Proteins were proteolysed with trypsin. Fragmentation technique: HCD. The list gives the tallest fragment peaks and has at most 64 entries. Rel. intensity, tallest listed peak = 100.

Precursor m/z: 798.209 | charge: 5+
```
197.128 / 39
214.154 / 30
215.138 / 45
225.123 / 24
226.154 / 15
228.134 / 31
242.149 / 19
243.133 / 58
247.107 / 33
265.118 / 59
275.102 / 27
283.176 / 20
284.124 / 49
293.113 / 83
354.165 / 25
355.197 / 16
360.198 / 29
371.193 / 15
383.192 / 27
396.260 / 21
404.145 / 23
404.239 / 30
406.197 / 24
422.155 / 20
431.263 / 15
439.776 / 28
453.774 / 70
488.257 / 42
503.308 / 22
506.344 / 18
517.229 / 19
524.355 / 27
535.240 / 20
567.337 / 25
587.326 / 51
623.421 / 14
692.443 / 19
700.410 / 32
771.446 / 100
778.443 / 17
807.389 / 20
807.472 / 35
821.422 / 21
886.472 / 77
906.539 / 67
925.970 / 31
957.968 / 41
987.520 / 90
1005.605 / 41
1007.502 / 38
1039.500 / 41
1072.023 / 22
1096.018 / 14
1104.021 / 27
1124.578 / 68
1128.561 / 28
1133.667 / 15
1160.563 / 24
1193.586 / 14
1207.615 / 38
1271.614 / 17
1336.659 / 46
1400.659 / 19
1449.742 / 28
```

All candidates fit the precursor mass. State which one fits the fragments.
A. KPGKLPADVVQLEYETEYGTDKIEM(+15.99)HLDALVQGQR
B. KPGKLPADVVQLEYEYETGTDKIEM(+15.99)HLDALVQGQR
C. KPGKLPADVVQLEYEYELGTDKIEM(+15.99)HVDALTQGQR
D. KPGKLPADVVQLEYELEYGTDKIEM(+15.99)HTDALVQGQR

KPGKLPADVVQLEYELEYGTDKIEM(+15.99)HTDALVQGQR (D). Matched b and y ions: 20 for A, 20 for B, 21 for C and 27 for D.

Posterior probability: 99%
Peaks accounted for:
214.154	internal QL-28
215.138	internal LE-28
225.123	internal LE-18
226.154	b2
228.134	internal VQ
242.149	internal QL
243.133	internal LE
265.118	internal EY-28
275.102	internal EY-18
283.176	b3
284.124	internal PAD
293.113	internal EY
360.198	y3
371.193	internal QLE
383.192	internal PADV
396.260	internal PGKL
404.145	internal EYE-18
404.239	b8(2+)
406.197	internal LEY
422.155	internal EYE
453.774	b9(2+)
488.257	y4
503.308	b10(2+)
506.344	b5-18
524.355	b5
535.240	internal LEYE
567.337	b11(2+)
587.326	y5
692.443	b7
700.410	y6
771.446	y7
807.472	b8
821.422	y14(2+)
886.472	y8
906.539	b9
925.970	y17-64(2+)
957.968	y17(2+)
987.520	y9
1005.605	b10
1007.502	y18-64(2+)
1039.500	y18(2+)
1072.023	y19-64(2+)
1104.021	y19(2+)
1124.578	y10
1128.561	y20-64(2+)
1133.667	b11
1160.563	y20(2+)
1207.615	y11-64
1271.614	y11
1336.659	y12-64
1400.659	y12
1449.742	y13-64